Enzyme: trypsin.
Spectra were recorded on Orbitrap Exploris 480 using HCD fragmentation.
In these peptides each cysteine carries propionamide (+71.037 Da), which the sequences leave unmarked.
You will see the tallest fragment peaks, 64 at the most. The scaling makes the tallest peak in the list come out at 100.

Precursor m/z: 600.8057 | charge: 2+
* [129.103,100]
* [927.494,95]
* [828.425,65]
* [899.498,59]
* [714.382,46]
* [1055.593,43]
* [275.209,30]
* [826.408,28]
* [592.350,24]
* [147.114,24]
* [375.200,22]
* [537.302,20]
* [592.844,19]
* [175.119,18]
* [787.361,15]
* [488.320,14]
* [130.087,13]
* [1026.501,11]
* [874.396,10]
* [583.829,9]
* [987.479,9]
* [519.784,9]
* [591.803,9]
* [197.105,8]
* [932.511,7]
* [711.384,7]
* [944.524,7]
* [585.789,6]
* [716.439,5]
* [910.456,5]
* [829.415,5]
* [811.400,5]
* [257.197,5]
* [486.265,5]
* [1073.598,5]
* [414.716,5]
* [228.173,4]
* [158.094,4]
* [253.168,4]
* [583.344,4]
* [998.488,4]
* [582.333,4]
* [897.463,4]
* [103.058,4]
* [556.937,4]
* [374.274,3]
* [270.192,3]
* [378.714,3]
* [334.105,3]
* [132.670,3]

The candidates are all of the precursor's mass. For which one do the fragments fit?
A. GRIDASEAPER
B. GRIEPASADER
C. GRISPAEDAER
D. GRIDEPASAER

GRISPAEDAER, option C.

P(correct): 99%
Ion assignments: 175.119: y1, 375.200: y3, 787.361: y7, 874.396: y8, 987.479: y9, 582.333: b6, 711.384: b7, 826.408: b8, 1026.501: b10, 158.094: y1-NH3, 197.105: b2-NH3, 998.488: a10, 591.803: precursor-H2O^2